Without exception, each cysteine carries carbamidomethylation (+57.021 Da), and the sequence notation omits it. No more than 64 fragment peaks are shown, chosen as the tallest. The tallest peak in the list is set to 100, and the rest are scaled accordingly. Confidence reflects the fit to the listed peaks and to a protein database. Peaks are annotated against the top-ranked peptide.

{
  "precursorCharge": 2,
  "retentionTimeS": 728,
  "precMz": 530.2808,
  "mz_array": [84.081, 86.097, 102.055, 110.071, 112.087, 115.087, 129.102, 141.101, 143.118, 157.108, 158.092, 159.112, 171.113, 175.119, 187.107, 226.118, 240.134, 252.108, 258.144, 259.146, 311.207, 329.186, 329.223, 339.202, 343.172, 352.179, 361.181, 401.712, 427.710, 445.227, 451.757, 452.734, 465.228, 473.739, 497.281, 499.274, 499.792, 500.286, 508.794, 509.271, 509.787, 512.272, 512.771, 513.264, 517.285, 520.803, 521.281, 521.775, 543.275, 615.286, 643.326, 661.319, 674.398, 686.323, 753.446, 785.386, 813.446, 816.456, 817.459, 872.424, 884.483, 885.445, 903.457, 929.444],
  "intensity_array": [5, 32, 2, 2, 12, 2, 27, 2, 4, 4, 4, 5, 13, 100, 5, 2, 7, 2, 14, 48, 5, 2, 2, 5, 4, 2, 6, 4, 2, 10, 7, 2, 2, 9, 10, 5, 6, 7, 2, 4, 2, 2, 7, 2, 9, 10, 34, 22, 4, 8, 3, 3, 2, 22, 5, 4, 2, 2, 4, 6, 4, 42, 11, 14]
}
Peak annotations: 175.119 y1; 361.181 y3; 517.285 y4; 352.179 y6²⁺; 401.712 y7²⁺; 445.227 y8²⁺; 473.739 y9²⁺; 171.113 b2; 258.144 b3; 543.275 b6; 885.445 b9; 157.108 y1-H2O; 158.092 y1-NH3; 343.172 y3-H2O; 499.274 y4-H2O; 615.286 y5-NH3; 686.323 y6-NH3; 785.386 y7-NH3; 872.424 y8-NH3; 929.444 y9-NH3; 465.228 y9-NH3²⁺; 240.134 b3-H2O; 339.202 b4-H2O; 143.118 a2; 521.281 prec-H2O²⁺; 159.112 int SV-CO; 187.107 int SV; 86.097 imm(L/I); 112.087 imm(R-NH3)
Suggested sequence: LGSVADRADR
Confidence in the match: 0.99
Other candidates: none found
PTMs: none
Theoretical neutral mass: 1058.5469 Da
Cleavages seen: 7 of 9
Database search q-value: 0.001
Protein: Multifunctional fusion protein (glyQS, Q0RP65)
Position in protein: 663-672
Taxon: Frankia alni
Neutral mass: 1058.547 Da

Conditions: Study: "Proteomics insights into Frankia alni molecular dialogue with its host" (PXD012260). Taxon: Frankia alni ACN14a. Sample conditions: strain: ACN14a. Enzyme: trypsin. Instrument = Q Exactive.